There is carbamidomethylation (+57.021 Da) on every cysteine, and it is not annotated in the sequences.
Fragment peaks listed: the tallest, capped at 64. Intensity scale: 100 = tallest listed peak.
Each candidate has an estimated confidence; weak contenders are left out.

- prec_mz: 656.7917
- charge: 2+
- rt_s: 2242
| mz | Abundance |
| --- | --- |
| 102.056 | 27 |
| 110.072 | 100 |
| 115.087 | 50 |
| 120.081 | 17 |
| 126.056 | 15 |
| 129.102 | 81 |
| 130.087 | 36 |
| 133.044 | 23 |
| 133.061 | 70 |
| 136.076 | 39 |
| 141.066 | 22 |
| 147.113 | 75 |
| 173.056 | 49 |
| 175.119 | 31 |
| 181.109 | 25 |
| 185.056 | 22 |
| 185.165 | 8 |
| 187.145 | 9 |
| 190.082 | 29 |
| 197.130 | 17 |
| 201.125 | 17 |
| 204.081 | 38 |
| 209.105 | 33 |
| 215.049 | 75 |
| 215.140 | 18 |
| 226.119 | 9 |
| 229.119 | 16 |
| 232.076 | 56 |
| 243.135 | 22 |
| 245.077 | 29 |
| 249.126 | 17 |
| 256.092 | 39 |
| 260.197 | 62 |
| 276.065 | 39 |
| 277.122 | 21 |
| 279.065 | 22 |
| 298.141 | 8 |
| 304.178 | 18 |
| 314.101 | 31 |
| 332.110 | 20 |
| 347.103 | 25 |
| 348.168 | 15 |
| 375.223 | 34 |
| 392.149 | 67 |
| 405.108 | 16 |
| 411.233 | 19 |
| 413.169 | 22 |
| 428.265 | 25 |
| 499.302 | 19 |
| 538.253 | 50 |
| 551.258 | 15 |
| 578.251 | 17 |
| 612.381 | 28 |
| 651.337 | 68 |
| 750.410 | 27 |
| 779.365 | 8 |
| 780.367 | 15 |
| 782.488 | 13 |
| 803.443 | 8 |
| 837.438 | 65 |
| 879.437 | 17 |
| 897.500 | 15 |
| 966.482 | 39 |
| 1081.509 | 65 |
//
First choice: ACDESVLM[Dioxidation]DLK
Conf.: probable, 90%
PTMs: dioxidation on M8
Error: +0.1 ppm
Explained intensity: 45%
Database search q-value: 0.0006
Protein match: Probable ATP-dependent RNA helicase DDX41 (DDX41, Q9UJV9)
Observed mass: 1311.569 Da
Stretches of unproven order: A1-C2
Peak annotations: 147.113 y1 | 260.197 y2 | 375.223 y3 | 538.253 y4 | 651.337 y5 | 750.410 y6 | 837.438 y7 | 966.482 y8 | 1081.509 y9 | 232.076 b2 | 347.103 b3 | 129.102 y1-H2O | 130.087 y1-NH3 | 204.081 a2 | 314.101 internal DES-H2O | 332.110 internal DES | 392.149 internal LM[Dioxidation]D | 405.108 internal CDE | 102.056 Imm-E | 133.044 Imm-C(cam)

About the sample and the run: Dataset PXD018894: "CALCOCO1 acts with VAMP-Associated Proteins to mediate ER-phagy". Taxon: Homo sapiens. Sample details: strain: Flp-In T-REx HEK293; material: cell lysate; genotype: stable expression of EGFP-CALCOCO1; treatment: bait: EGFP-CALCOCO1; extract: GFP immunoprecipitate. The protease here was trypsin. The spectra come from Q Exactive, and fragmentation was by HCD.